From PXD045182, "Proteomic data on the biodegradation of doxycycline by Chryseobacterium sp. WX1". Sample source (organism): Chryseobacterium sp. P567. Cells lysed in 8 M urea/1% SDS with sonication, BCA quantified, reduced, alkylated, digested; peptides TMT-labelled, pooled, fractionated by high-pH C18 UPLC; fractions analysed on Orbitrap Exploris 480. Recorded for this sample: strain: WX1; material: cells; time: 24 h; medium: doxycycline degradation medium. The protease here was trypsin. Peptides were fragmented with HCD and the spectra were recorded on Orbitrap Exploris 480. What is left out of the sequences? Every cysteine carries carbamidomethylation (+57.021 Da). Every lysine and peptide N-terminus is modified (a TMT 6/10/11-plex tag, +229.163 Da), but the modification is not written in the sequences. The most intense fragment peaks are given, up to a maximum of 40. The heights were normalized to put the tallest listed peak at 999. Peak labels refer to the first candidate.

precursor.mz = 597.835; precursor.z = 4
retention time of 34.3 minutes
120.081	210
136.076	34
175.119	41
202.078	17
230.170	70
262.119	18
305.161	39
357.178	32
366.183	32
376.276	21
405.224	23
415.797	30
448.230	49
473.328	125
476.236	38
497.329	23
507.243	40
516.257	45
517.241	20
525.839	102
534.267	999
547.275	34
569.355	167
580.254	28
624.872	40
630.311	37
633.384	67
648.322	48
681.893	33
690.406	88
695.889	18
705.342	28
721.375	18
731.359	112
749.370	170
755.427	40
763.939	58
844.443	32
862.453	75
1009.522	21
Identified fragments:
y_1	376.276
y_2	473.328
y_3^2	415.797
y_4^2	497.329
y_5^2	525.839
y_6^2	569.355
y_7^2	633.384
y_8^2	690.406
y_9^2	763.939
b_2	476.236
b_3	547.275
b_4	648.322
b_5	749.370
b_6	862.453
b_7	1009.522
y_7-NH3^2	624.872
y_8-NH3^2	681.893
y_9-NH3^2	755.427
b_4-H2O	630.311
b_5-H2O	731.359
b_6-H2O	844.443
a_5	721.375
int(FN)	262.119
imm F	120.081
imm Y	136.076
whole tag	230.170
Interpretation: MDATTIFNQSGYKPK
How sure: high
PTMs: only the fixed ones
Calculated mass: 2387.3128 Da
Explained intensity: 55%
Backbone bonds with an ion: 13 of 14
Protein: Gliding motility protein GldB (EU348_04440, A0A411DJD2)
Protein positions: 329-343